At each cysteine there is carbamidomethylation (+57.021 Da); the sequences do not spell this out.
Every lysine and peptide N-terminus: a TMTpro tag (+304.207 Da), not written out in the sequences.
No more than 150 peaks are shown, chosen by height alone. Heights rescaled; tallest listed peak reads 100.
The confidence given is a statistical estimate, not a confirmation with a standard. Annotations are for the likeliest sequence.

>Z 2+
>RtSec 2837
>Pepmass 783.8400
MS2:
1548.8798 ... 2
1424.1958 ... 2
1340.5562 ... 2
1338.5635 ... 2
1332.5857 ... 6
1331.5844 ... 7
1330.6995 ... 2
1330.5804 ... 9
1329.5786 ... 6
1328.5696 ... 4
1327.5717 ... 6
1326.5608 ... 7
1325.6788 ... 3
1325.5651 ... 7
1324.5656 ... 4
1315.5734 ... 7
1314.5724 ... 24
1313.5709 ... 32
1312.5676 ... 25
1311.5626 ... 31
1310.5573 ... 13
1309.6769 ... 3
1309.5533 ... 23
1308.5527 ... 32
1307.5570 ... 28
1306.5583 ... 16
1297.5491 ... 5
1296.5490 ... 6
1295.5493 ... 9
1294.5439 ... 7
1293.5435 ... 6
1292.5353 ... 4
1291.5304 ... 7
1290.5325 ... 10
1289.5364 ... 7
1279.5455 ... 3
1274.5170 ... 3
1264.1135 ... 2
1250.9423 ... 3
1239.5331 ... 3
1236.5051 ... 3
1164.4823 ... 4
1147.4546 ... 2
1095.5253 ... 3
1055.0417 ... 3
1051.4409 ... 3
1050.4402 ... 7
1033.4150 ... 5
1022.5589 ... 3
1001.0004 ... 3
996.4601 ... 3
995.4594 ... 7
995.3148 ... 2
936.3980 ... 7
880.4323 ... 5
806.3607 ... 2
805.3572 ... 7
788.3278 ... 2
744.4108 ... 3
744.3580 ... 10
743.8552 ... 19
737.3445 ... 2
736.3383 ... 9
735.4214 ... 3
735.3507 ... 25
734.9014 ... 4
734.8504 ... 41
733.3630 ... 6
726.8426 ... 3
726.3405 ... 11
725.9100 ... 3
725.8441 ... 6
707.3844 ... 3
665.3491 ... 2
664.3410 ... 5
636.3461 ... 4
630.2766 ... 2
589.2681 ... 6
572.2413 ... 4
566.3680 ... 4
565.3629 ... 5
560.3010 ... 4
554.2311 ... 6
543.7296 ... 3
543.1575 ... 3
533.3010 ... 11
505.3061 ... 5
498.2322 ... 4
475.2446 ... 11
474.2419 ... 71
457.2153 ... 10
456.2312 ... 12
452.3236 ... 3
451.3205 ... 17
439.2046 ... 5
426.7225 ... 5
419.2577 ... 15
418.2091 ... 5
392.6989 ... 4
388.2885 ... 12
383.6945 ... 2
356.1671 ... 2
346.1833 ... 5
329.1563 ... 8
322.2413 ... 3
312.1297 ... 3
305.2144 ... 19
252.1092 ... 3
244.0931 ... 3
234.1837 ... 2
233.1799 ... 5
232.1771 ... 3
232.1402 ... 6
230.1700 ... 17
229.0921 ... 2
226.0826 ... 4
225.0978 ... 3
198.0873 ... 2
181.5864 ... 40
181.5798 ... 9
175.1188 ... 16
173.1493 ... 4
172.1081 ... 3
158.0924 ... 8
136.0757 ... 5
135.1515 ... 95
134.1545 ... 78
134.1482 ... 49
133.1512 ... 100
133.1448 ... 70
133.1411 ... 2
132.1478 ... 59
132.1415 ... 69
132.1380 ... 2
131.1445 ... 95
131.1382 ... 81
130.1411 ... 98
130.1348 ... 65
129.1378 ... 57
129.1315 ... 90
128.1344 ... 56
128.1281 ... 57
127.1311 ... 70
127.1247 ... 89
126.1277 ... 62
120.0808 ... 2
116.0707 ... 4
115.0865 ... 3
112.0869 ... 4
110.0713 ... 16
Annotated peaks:
175.1188: y1 +R
232.1402: y2 +G
346.1833: y3 +N
474.2419: y4 +Q
589.2681: y5 +D
736.3383: y6 +F
419.2577: b1 +N
533.3010: b2 +N
664.3410: b3 +M
158.0924: y1-NH3
329.1563: y3-NH3
456.2312: y4-H2O
457.2153: y4-NH3
572.2413: y5-NH3
805.3572: y7-H3PO4
936.3980: y8-H3PO4
1050.4402: y9-H3PO4
733.3630: b4-H3PO4
880.4323: b5-H3PO4
995.4594: b6-H3PO4
505.3061: a2
636.3461: a3
734.8504: precursor-H3PO4 2+
112.0869: immonium R-NH3
120.0808: immonium F
305.2144: cleaved tag
126.1277: reporter ion
127.1247: reporter ion
127.1311: reporter ion
128.1281: reporter ion
128.1344: reporter ion
129.1315: reporter ion
129.1378: reporter ion
130.1348: reporter ion
130.1411: reporter ion
131.1382: reporter ion
131.1445: reporter ion
132.1380: reporter ion
132.1415: reporter ion
132.1478: reporter ion
133.1411: reporter ion
133.1448: reporter ion
133.1512: reporter ion
134.1482: reporter ion
134.1545: reporter ion
135.1515: reporter ion
475.2446: y4 isotope
665.3491: b3 isotope
735.3507: precursor-H3PO4 2+ isotope
737.3445: y6 isotope
806.3607: y7-H3PO4 isotope
996.4601: b6-H3PO4 isotope
1051.4409: y9-H3PO4 isotope
Best candidate: NNMS[Phospho]FDQNGR, 0.99
Formula: C54[13C]7H97N18[15N]2O24PS; Theoretical neutral mass: 1565.6618 Da; Precursor error: +2.3 ppm; Explained intensity: 71%; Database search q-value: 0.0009; From protein: Ubiquitin carboxyl-terminal hydrolase 1, putative (PF3D7_0104300, Q8I296); Neutral mass: 1565.665 Da; Order not fixed by the main ion series: none

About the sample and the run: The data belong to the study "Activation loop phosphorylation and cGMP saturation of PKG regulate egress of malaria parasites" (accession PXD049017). Sample organism: Plasmodium falciparum 3D7. Conditions of this sample: strain: 3D7; material: schizonts; treatment: compound 2 for 2 h then washout for 15 min; extract: phosphopeptides (SMOAC TiO2 and Fe-NTA), high pH reversed-phase fraction; tmt mix: PKG-GFP control, pkg T695A and pkg T695E lines (rapamycin treated), 3 biological x 2 technical replicates; fraction: 4. Digestion was done with trypsin. Acquisition details: instrument Orbitrap Eclipse, fragmentation HCD.